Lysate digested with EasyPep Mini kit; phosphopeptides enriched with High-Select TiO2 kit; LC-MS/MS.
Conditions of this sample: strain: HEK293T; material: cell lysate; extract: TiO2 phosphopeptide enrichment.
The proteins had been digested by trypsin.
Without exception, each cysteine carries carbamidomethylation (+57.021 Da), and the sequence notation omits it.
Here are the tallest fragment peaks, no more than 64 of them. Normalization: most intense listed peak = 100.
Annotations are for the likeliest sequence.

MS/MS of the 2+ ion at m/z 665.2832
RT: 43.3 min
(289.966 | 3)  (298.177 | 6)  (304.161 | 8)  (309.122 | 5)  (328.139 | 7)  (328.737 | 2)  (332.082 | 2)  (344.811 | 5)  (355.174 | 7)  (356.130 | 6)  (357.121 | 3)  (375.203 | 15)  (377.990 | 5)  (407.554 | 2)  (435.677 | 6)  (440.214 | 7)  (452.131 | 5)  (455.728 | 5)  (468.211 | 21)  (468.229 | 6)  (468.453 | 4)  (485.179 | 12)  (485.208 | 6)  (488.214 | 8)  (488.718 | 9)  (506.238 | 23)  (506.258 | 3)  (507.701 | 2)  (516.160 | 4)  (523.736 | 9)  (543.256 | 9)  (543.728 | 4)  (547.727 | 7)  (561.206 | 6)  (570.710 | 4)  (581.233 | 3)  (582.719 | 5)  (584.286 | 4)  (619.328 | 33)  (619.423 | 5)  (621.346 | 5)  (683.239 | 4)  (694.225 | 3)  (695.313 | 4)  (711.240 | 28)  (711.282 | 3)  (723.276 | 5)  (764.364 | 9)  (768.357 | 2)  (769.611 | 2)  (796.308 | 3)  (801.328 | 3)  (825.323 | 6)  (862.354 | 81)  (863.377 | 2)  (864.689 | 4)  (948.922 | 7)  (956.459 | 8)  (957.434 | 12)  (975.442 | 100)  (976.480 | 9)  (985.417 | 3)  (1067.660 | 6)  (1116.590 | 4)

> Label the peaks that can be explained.
m/z 304.161: y(2)
m/z 375.203: y(3)
m/z 506.238: y(4)
m/z 619.328: y(5)
m/z 862.354: y(6)
m/z 975.442: y(7)
m/z 488.214: y(7)^2+
m/z 523.736: y(8)^2+
m/z 468.211: b(5)
m/z 711.240: b(6)
m/z 957.434: y(7)-18
m/z 543.256: y(9)-18^2+
m/z 543.728: y(9)-17^2+
m/z 694.225: b(6)-17
m/z 440.214: a(5)
m/z 357.121: int(LY(+79.97))
m/z 485.179: int(GALY(+79.97))
m/z 488.718: y(7)^2+ iso1

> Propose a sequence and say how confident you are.
  (-17.03)-QDGALY(+79.97)LMAER (prob. 99%)

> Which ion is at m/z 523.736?
Ion y(8)^2+ is the peak at m/z 523.736: the last 8 residues (ALYLMAER), charge 2+.

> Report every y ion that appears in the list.
y2, y3, y4, y5, y6, y7 and y8.

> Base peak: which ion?
Peak at m/z 975.442, assigned y(7): the last 7 residues (LYLMAER), charge 1+.

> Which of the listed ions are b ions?
b5 and b6.